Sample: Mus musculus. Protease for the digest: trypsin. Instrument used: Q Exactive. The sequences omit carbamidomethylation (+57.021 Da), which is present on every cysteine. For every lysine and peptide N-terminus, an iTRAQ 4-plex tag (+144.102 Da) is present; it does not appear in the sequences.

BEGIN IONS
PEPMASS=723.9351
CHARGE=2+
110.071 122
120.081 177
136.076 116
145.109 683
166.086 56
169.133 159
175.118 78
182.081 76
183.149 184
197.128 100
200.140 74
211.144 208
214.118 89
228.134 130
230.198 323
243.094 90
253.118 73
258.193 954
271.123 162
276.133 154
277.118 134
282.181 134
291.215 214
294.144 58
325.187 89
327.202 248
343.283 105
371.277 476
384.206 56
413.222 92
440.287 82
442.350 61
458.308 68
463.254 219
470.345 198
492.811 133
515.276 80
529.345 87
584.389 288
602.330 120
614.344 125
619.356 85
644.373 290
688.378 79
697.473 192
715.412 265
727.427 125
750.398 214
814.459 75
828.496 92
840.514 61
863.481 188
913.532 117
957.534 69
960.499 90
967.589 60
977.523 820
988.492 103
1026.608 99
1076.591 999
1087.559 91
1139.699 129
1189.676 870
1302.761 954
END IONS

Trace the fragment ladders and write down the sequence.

For precursor m/z 723.9351 and charge 2+: neutral mass 1445.856 Da.

The y ladder begins at 19.018 (water plus a proton) and is read from the C-terminus:
y1 182.081: +163.063 = Y
y2 253.118: +71.037 = A
y4 463.254: +210.136 = possibly L/I + P (order not shown)
y5 619.356: +156.102 = R
y6 750.398: +131.042 = M
y7 863.481: +113.083 = L/I
y8 977.523: +114.042 = N
y9 1076.591: +99.068 = V
y10 1189.676: +113.085 = L/I
MH+ exceeds the last y ion by 257.19, corresponding to L/I with the terminal +144.10

b ladder (N-terminus first), start = proton (1.007):
b1 258.193: +257.186 = L/I with the terminal +144.10
b2 371.277: +113.084 = L/I
b3 470.345: +99.068 = V
b4 584.389: +114.044 = N
b5 697.473: +113.084 = L/I

These singly charged ions give only part of the sequence: LLVNLMR(210.136 Da)AY. Each L may be isoleucine.

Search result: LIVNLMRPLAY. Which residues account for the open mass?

PL weighs 210.137, for the gap of 210.136.
Its calculated mass is 1445.855 Da, and the precursor gives 1445.856.

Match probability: 0.99
Fragment ions: 182.081 (y1), 253.118 (y2), 463.254 (y4), 619.356 (y5), 750.398 (y6), 863.481 (y7), 977.523 (y8), 1076.591 (y9), 1189.676 (y10), 258.193 (b1), 371.277 (b2), 470.345 (b3), 584.389 (b4), 697.473 (b5), 492.811 (b7 2+), 602.330 (y5-NH3), 960.499 (y8-NH3), 967.589 (b7-NH3), 230.198 (a1), 343.283 (a2), 442.350 (a3), 183.149 (int(PL-CO)), 200.140 (int(NL-CO)), 211.144 (int(PL)), 214.118 (int(VN)), 228.134 (int(NL)), 282.181 (int(PLA)), 327.202 (int(IVN)), 440.287 (int(IVNL)), 515.276 (int(NLMR)), 136.076 (imm Y), 145.109 (cleaved tag)